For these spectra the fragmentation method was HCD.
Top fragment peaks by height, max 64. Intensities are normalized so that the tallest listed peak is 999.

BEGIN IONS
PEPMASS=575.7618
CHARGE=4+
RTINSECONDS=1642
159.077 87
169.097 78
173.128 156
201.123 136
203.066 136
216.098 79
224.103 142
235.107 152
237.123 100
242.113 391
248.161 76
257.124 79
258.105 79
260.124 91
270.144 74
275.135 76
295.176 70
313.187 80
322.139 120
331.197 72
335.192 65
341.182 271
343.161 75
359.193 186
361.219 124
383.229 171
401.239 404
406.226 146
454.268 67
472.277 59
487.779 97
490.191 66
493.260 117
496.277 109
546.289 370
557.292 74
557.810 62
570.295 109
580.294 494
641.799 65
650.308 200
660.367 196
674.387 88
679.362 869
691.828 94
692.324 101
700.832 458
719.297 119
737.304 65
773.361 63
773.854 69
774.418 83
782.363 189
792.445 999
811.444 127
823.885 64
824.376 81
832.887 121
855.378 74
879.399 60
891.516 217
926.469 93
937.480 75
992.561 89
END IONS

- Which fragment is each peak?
  700.832: y12²⁺
546.289: y5
650.308: y11²⁺
782.363: y13²⁺
406.226: y7²⁺
203.066: b2
811.444: y7
832.887: y14²⁺
322.139: a3
719.297: b7-H2O
570.295: y10²⁺
692.324: y12-NH3²⁺
691.828: y12-H2O²⁺
926.469: y8
674.387: y6
824.376: y14-NH3²⁺
313.187: internal KPS
248.161: y2
295.176: internal KPS-H2O
773.854: y13-NH3²⁺
490.191: b5-H2O
641.799: y11-NH3²⁺
737.304: b7
823.885: y14-H2O²⁺
773.361: y13-H2O²⁺

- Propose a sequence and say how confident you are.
  SN(deam)FGTQTYTC(cam)NVDHKPSNTK 98%